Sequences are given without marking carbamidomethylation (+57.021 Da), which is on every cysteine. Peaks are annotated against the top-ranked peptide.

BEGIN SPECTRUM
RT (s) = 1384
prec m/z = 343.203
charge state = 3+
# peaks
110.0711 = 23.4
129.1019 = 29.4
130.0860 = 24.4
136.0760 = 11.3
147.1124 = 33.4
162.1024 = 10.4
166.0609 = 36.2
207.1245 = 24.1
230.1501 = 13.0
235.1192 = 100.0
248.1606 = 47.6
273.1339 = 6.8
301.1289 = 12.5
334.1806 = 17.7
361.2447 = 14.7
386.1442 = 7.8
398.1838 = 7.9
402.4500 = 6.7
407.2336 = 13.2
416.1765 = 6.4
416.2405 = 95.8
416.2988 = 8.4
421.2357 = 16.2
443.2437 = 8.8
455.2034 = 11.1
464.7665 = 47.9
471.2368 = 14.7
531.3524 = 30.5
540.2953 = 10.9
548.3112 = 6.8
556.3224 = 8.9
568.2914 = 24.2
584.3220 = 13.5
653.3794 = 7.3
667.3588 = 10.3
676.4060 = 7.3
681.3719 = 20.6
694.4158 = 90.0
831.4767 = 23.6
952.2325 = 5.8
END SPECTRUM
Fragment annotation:
| m/z | ion |
|---|---|
| 147.1124 | y1 |
| 248.1606 | y2 |
| 361.2447 | y3 |
| 531.3524 | y5 |
| 694.4158 | y6 |
| 831.4767 | y7 |
| 416.2405 | y7++ |
| 464.7665 | y8++ |
| 667.3588 | b6 |
| 334.1806 | b6++ |
| 129.1019 | y1-H2O |
| 130.0860 | y1-NH3 |
| 230.1501 | y2-H2O |
| 676.4060 | y6-H2O |
| 407.2336 | y7-H2O++ |
| 207.1245 | internal PH-CO |
| 235.1192 | internal PH |
| 273.1339 | internal HY-CO |
| 301.1289 | internal HY |
| 398.1838 | internal PHY |
| 455.2034 | internal PHYG |
| 471.2368 | internal HYGL |
| 568.2914 | internal PHYGL |
| 681.3719 | internal PHYGLL |
| 110.0711 | imm(H) |
| 136.0760 | imm(Y) |
Rank 1: VPHYGLLTK
Match probability: 99%
Modified residues: none; Molecular formula: C49H78N12O12; Monoisotopic mass: 1026.5862 Da; Explained intensity: 83%; Backbone bonds with an ion: 7 of 8; Taxon: Ferrimicrobium acidiphilum; Neutral mass: 1026.587 Da

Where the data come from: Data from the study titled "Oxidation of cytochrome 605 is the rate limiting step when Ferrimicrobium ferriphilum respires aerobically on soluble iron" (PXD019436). Species: Ferrimicrobium acidiphilum DSM 19497. The digesting enzyme was trypsin. Mass spectrometer: Orbitrap Fusion. Fragmentation method: HCD.